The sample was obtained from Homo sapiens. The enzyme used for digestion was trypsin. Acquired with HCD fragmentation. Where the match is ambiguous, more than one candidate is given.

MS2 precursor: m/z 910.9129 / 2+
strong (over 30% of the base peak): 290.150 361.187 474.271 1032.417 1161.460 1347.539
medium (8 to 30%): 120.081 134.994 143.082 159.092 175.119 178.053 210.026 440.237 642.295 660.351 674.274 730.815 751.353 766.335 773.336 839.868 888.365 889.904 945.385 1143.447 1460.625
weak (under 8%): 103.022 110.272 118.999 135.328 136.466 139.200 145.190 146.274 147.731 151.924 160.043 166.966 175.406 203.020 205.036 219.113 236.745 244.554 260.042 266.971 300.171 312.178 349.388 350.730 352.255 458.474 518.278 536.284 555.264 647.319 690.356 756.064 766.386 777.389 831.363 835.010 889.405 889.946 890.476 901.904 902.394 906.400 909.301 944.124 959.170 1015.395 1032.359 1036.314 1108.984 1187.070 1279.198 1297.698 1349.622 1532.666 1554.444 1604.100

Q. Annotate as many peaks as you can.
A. y(1) = 175.12, y(2) = 312.18, y(3) = 440.24, y(4) = 555.26, y(5) = 642.30, y(6) = 773.34, y(7) = 888.37, y(8) = 945.39, y(9) = 1032.42, y(10) = 1161.46, y(11) = 1347.54, y(11)²⁺ = 674.27, y(12) = 1460.63, y(12)²⁺ = 730.82, y(13)²⁺ = 766.34, y(14)²⁺ = 839.87, b(1) = 143.08, b(2) = 290.15, b(3) = 361.19, b(4) = 474.27, b(5) = 660.35, y(9)-NH3 = 1015.40, y(10)-H2O = 1143.45, precursor-H2O²⁺ = 901.90, precursor-NH3²⁺ = 902.39, int. FA = 219.11, int. LW = 300.17, int. FALW = 518.28, imm. F = 120.08, imm. W = 159.09

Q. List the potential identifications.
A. [+43.0058]-VFALWESGDMSDQHR
Confidence: secure, 99%

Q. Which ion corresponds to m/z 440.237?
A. The ion at m/z 440.237 is y(3), corresponding to the last 3 residues (QHR), charge 1+.

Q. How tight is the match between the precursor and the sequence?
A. The expected m/z is 910.9047, making the error +9.0 ppm.